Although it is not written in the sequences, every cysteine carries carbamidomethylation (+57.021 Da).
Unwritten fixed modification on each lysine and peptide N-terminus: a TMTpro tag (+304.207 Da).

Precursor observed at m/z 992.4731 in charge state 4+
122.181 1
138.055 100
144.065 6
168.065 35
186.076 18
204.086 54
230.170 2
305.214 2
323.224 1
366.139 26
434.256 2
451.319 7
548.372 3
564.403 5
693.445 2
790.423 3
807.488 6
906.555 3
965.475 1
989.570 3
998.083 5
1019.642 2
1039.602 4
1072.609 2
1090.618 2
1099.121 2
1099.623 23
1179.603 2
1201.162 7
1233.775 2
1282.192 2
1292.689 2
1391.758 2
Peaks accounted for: oxonium HexNAc fragment = 138.055; oxonium HexNAc fragment = 144.065; oxonium HexNAc-2H2O = 168.065; oxonium HexNAc-H2O = 186.076; oxonium HexNAc = 204.086; cleaved tag = 305.214; oxonium HexHexNAc = 366.139; b(1) = 434.256; y(1) = 451.319; y(2) = 564.403; y(3) = 693.445; y(4) = 807.488; y(5) = 906.555; Y0^2 = 998.083; y(6) = 1019.642; Y1^2 = 1099.623; Y2^2 = 1201.162; y(8) = 1233.775; Y3^2 = 1282.192
Candidate sequences:
1. EVNDTLLVNELK with an N-glycan of about 1972 Da, composition not settled (0.90)
Precursor neutral mass: 3965.863 Da

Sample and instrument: In terms of species, the sample is from Homo sapiens. Digested with trypsin. The fragmentation method was HCD, and the measurements were made on Orbitrap Exploris 480.